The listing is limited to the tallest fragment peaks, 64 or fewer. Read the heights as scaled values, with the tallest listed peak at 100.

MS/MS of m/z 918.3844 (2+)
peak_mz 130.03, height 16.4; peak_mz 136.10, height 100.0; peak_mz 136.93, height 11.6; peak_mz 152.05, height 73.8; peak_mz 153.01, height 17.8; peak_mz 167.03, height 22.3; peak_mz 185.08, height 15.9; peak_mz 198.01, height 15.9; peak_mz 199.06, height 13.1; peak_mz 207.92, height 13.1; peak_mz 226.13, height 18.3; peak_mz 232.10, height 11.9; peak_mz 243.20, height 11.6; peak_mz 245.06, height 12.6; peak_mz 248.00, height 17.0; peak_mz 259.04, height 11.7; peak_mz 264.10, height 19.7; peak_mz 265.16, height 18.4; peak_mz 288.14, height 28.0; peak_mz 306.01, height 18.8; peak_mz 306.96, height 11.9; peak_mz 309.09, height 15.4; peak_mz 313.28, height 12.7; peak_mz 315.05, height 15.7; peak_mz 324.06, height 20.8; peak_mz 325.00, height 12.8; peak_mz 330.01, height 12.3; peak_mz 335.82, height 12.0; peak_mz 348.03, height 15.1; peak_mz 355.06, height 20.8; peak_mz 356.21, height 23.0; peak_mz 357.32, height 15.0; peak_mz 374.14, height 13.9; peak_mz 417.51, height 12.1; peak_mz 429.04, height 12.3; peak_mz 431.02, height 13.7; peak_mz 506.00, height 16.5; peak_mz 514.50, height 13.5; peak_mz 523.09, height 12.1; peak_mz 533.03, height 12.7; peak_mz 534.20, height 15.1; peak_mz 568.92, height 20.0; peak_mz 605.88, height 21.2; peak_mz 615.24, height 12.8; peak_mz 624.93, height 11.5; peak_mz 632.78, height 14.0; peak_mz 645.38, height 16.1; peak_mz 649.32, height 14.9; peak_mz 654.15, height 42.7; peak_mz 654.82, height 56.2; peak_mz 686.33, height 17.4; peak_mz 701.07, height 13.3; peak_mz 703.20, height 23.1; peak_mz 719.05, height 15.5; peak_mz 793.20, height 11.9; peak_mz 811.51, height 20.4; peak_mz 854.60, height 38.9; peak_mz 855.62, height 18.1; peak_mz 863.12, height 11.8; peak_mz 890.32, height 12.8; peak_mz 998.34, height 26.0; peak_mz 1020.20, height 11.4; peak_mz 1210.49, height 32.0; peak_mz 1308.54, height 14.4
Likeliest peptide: S(ph)PS(ph)PPPDGSPAATPEIR (0.99)
PTMs: phosphorylation on S1 and phosphorylation on S3 | Chemical formula: C72H116N20O32P2 | Protein match: Myc box-dependent-interacting protein 1 (Bin1, O08539) | Location: 296-312 | Organism: Mus musculus
Fragment ions:
- b2-H3PO4, 167.03
- y2, 288.14
- b4-H3PO4, 431.02
- y4, 514.50
- y12++, 605.88
- y5, 615.24
- y13++, 654.82
- y6, 686.33
- y8, 854.60
- y8 13C, 855.62
- y10, 998.34
- y12, 1210.49

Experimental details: This sample is of Mus musculus origin. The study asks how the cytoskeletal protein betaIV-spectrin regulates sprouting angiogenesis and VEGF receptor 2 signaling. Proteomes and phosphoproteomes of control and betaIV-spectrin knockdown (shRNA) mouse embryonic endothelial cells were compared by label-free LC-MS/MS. Sample conditions: material: endothelial cells; extract: phosphopeptide enrichment, TiO2. The instrument in this experiment was Orbitrap Fusion Lumos. The fragment scans are low resolution (about ±0.5 m/z).